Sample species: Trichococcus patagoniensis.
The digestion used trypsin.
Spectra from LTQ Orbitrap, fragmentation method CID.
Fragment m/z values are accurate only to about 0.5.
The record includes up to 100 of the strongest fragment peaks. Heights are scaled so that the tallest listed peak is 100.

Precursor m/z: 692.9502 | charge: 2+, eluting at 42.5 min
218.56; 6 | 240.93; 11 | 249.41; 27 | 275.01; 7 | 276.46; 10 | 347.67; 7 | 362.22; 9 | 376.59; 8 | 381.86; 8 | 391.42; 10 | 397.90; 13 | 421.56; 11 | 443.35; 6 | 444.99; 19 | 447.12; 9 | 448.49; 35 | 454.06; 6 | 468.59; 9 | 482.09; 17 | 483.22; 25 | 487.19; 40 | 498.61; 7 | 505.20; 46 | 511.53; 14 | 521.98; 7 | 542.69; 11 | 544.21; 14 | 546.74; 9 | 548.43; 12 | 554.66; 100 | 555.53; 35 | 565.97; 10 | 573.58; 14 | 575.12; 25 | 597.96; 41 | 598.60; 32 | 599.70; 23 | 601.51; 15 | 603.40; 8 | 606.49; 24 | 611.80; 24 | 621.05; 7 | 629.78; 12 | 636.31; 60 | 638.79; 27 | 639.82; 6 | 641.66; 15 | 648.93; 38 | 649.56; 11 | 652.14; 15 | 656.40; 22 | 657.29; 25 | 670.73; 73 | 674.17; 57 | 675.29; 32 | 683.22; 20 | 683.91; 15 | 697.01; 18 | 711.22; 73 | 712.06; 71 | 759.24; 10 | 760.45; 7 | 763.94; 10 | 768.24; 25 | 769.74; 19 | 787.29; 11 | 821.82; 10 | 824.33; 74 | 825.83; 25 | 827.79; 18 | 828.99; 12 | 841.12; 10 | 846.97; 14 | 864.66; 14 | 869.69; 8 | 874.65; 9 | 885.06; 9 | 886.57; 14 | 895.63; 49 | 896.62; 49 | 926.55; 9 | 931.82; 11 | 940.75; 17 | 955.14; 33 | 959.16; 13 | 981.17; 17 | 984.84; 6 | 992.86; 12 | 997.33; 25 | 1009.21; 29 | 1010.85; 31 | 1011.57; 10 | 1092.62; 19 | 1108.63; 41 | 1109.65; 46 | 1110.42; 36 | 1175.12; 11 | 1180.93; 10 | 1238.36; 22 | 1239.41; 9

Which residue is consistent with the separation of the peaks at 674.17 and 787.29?
The residue matching the gap of 113.12 is leucine or isoleucine (L/I), residue mass 113.08.

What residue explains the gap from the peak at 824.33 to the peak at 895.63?
gap=71.30; residue=alanine (A); residue mass=71.04

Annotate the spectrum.
| m/z | ion |
|---|---|
| 275.01 | y2 +KK |
| 597.96 | y5 +PLI |
| 711.22 | y6 +L |
| 824.33 | y7 +L |
| 895.63 | y8 +A |
| 448.49 | y8^2+ |
| 505.20 | y9^2+ +N |
| 1108.63 | y10 +V |
| 554.66 | y10^2+ |
| 636.31 | y11^2+ +Y |
| 674.17 | b6 |
| 787.29 | b7 +L |
| 997.33 | b9 +PL |
| 1238.36 | b11 +IK |
| 483.22 | y4-18 |
| 683.91 | precursor-18^2+ |
| 675.29 | b6 iso1 |
| 1239.41 | b11 iso1 |

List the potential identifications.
{"IYVNALLPLIKK": 0.99}